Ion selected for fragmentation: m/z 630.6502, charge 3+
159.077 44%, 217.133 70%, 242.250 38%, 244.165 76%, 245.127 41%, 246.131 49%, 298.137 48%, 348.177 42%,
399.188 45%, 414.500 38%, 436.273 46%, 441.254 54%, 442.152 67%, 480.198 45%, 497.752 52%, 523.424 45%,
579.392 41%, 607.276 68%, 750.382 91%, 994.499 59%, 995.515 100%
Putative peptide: SAPEPAETLPFVFEMPK (prob. 90%)
Modified residues: none | Formula: C88H132N18O26S | Monoisotopic mass: 1888.9281 Da | Share of listed intensity explained: 36% | Bond coverage: 4 of 16 | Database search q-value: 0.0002 | Protein: Nucleolar protein 14 (nol-14, Q9N3Q9) | Protein positions: 390-406 | Species: Caenorhabditis elegans | Order not shown by the fragments: S1-A2, P3-L9, P10-F11, V12-M15, P16-K17
Explained peaks:
244.165: y2
750.382: y6
994.499: y8
497.752: y8++
159.077: b2
298.137: APE internal
399.188: PAET internal

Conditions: The sample was obtained from Caenorhabditis elegans. The digestion used trypsin. These spectra were measured on Q Exactive. Fragments with a clear isotope pattern were recalculated as singly charged ions.